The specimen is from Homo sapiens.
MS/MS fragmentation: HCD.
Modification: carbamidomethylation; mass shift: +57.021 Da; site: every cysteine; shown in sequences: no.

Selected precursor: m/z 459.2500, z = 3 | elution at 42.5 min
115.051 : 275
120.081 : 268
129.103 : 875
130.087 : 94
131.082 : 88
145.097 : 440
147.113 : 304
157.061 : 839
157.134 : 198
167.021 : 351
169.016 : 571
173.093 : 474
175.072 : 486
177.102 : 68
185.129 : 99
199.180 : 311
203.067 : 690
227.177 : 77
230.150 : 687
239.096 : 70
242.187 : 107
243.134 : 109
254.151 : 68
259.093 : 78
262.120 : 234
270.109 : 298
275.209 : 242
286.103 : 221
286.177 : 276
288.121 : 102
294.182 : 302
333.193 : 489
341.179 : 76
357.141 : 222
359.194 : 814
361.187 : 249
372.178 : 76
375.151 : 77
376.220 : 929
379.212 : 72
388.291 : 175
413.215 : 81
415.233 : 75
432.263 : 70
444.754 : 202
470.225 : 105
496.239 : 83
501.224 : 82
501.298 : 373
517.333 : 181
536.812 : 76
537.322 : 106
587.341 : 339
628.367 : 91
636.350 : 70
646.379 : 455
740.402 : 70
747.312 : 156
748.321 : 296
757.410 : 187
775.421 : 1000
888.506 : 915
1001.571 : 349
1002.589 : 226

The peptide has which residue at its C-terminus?
The residue is lysine (K).

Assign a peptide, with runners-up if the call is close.
SDTALLEEELKK (99%)

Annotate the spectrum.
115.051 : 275 unassigned
120.081 : 268 unassigned
129.103 : 875 y1-H2O
130.087 : 94 y1-NH3
131.082 : 88 unassigned
145.097 : 440 unassigned
147.113 : 304 y1
157.061 : 839 unassigned
157.134 : 198 unassigned
167.021 : 351 unassigned
169.016 : 571 unassigned
173.093 : 474 unassigned
175.072 : 486 a2
177.102 : 68 unassigned
185.129 : 99 unassigned
199.180 : 311 unassigned
203.067 : 690 b2
227.177 : 77 unassigned
230.150 : 687 unassigned
239.096 : 70 unassigned
242.187 : 107 unassigned
243.134 : 109 unassigned
254.151 : 68 unassigned
259.093 : 78 unassigned
262.120 : 234 unassigned
270.109 : 298 internal DTA-H2O
275.209 : 242 y2
286.103 : 221 b3-H2O
286.177 : 276 internal TAL
288.121 : 102 internal DTA
294.182 : 302 unassigned
333.193 : 489 unassigned
341.179 : 76 unassigned
357.141 : 222 b4-H2O
359.194 : 814 unassigned
361.187 : 249 unassigned
372.178 : 76 internal LEE
375.151 : 77 b4
376.220 : 929 unassigned
379.212 : 72 y6-H2O++
388.291 : 175 y3
413.215 : 81 unassigned
415.233 : 75 unassigned
432.263 : 70 unassigned
444.754 : 202 y7++
470.225 : 105 b5-H2O
496.239 : 83 unassigned
501.224 : 82 unassigned
501.298 : 373 y8++
517.333 : 181 y4
536.812 : 76 y9++
537.322 : 106 unassigned
587.341 : 339 y10++
628.367 : 91 y5-H2O
636.350 : 70 unassigned
646.379 : 455 y5
740.402 : 70 unassigned
747.312 : 156 unassigned
748.321 : 296 unassigned
757.410 : 187 y6-H2O
775.421 : 1000 y6
888.506 : 915 y7
1001.571 : 349 unassigned
1002.589 : 226 unassigned